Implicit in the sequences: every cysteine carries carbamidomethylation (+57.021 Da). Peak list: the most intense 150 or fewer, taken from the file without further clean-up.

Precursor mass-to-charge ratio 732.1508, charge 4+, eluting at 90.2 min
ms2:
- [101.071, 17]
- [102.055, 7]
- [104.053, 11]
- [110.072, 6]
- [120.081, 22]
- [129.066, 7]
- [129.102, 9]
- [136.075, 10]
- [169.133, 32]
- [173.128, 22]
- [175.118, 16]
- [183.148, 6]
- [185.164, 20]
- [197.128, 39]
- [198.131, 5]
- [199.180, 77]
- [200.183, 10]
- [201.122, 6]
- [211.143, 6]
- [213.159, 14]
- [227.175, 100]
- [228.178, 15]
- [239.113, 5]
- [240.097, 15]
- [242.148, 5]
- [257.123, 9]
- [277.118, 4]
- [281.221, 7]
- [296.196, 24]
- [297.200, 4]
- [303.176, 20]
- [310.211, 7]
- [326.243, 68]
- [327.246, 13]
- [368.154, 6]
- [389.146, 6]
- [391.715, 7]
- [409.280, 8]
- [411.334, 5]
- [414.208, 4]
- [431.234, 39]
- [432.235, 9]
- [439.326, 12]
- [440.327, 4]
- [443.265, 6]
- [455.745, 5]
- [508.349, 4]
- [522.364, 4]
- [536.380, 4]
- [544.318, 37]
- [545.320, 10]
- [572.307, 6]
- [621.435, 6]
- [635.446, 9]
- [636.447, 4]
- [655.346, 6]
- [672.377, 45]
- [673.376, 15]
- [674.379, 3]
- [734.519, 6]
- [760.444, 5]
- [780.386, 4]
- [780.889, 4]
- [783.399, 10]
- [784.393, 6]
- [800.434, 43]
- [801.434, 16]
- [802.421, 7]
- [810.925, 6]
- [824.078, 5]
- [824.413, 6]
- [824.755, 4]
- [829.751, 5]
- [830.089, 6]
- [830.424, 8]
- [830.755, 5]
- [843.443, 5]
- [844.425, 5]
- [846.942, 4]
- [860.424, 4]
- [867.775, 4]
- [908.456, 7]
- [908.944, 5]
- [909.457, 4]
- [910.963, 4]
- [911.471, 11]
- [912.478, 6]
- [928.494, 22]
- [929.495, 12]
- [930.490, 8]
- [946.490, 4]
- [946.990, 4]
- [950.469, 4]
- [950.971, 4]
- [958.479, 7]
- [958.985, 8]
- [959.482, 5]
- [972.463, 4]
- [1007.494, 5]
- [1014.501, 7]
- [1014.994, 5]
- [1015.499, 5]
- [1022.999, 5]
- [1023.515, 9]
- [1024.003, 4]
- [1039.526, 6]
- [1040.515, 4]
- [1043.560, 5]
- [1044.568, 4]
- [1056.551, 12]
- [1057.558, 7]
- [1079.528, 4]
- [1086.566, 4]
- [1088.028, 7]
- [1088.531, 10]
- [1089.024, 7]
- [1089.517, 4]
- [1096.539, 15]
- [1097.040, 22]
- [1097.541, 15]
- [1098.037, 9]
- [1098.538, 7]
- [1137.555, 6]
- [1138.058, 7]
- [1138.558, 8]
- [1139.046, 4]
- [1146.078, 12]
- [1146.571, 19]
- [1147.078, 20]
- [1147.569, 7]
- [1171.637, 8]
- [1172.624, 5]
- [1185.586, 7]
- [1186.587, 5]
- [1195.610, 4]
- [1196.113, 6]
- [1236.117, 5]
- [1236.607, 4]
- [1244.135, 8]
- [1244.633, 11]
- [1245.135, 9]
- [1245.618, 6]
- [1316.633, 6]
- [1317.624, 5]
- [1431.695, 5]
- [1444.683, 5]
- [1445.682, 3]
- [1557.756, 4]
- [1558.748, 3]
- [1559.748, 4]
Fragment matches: 175.118 y1 +R, 303.176 y2 +Q, 431.234 y3 +Q, 544.318 y4 +L, 672.377 y5 +Q, 800.434 y6 +Q, 928.494 y7 +Q, 1056.551 y8 +Q, 1185.586 y9 +E, 1316.633 y10 +M, 1444.683 y11 +Q, 843.443 y13^2 +KL, 958.479 y15^2 +TE, 1022.999 y16^2 +E, 1096.539 y17^2 +F, 1146.078 y18^2 +V, 1195.610 y19^2 +V, 1244.135 y20^2 +P, 829.751 y20^3, 227.175 b2 +IL, 326.243 b3 +V, 439.326 b4 +L, 536.380 b5 +P, 635.446 b6 +V, 734.519 b7 +V, 414.208 y3-NH3, 655.346 y5-NH3, 783.399 y6-NH3, 911.471 y7-NH3, 1039.526 y8-NH3, 1014.501 y16-NH3^2, 1088.028 y17-NH3^2, 1137.555 y18-NH3^2, 199.180 a2, 411.334 a4, 169.133 int. PV-CO, 183.148 int. LP-CO, 185.164 int. LV-CO, 197.128 int. PV, 211.143 int. LP, 213.159 int. LV, 242.148 int. LQ, 257.123 int. QQ, 277.118 int. FE, 296.196 int. PVV, 310.211 int. VLP, 389.146 int. QME, 409.280 int. VLPV, 443.265 int. PVVF, 572.307 int. PVVFE, 101.071 imm(Q), 102.055 imm(E), 104.053 imm(M), 120.081 imm(F), 198.131 int. PV isotope, 200.183 a2 isotope, 228.178 b2 isotope, 297.200 int. PVV isotope, 327.246 b3 isotope, 432.235 y3 isotope, 440.327 b4 isotope, 545.320 y4 isotope, 636.447 b6 isotope, 673.376 y5 isotope, 674.379 y5 2nd isotope, 801.434 y6 isotope, 830.089 y20^3 isotope, 830.424 y20^3 2nd isotope, 830.755 y20^3 3rd isotope, 912.478 y7-NH3 isotope, 929.495 y7 isotope, 958.985 y15^2 isotope, 959.482 y15^2 2nd isotope, 1014.994 y16-NH3^2 isotope, 1015.499 y16-NH3^2 2nd isotope, 1057.558 y8 isotope, 1088.531 y17-NH3^2 isotope, 1089.024 y17-NH3^2 2nd isotope, 1089.517 y17-NH3^2 3rd isotope, 1097.040 y17^2 isotope, 1097.541 y17^2 2nd isotope, 1098.037 y17^2 3rd isotope, 1138.058 y18-NH3^2 isotope, 1138.558 y18-NH3^2 2nd isotope, 1146.571 y18^2 isotope, 1147.078 y18^2 2nd isotope, 1186.587 y9 isotope, 1196.113 y19^2 isotope, 1244.633 y20^2 isotope, 1245.135 y20^2 2nd isotope, 1445.682 y11 isotope
Candidates, best first:
1. ILVLPVVFETEKLQMEQQQQLQQR [99%]
Modifications: none | Monoisotopic mass: 2924.5794 Da | Explained intensity: 78% | Backbone bonds with an ion: 20 of 23 | Source protein: Mitochondrial import receptor subunit TOM22 homolog (TOMM22, Q9NS69) | Protein positions: 94-117 | Protein's organism: Homo sapiens | Precursor neutral mass: 2924.574 Da | Order not shown by the fragments: T10-E11, K12-L13

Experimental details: Sample species: Homo sapiens. Experimental condition: extract: whole proteome; method: triplex SILAC (light/medium/heavy), basic reversed-phase fractionation, Q Exactive; silac mix: light lenalidomide 1 uM, medium lenalidomide 10 uM, heavy DMSO; fraction: 06. Fragmentation: HCD.